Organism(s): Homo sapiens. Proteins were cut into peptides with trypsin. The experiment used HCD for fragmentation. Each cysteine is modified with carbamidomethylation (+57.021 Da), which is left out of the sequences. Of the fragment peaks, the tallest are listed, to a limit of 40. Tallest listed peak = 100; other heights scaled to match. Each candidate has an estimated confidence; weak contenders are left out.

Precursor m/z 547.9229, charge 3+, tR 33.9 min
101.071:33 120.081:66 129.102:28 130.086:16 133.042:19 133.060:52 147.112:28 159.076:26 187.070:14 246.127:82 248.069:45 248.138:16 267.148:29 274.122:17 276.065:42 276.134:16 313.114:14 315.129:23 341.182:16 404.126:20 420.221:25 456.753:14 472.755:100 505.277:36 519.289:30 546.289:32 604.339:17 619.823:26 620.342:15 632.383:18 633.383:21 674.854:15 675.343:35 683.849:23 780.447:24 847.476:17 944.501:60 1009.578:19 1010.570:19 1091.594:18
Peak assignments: 101.071 immonium Q, 120.081 immonium F, 129.102 y1-H2O, 130.086 y1-NH3, 133.042 immonium C(cam), 147.112 y1, 248.069 a2, 248.138 int(QF-CO), 276.065 b2, 276.134 int(QF), 341.182 int(PDK), 404.126 b3, 472.755 y8++, 546.289 y9++, 619.823 y10++, 674.854 y11-H2O++, 675.343 y11-NH3++, 683.849 y11++, 944.501 y8
First choice: DCQFFPDKVQTEK
Reliability: secure, 99%
Mods: only the fixed ones | Formula: C72H108N18O24S | Precursor mass error: -2.2 ppm | Protein match: Calcium-activated chloride channel regulator 4 (CLCA4, Q14CN2) | Organism: Homo sapiens | Measured neutral mass: 1640.747 Da | Order taken from the database: D1-C2, P6-E12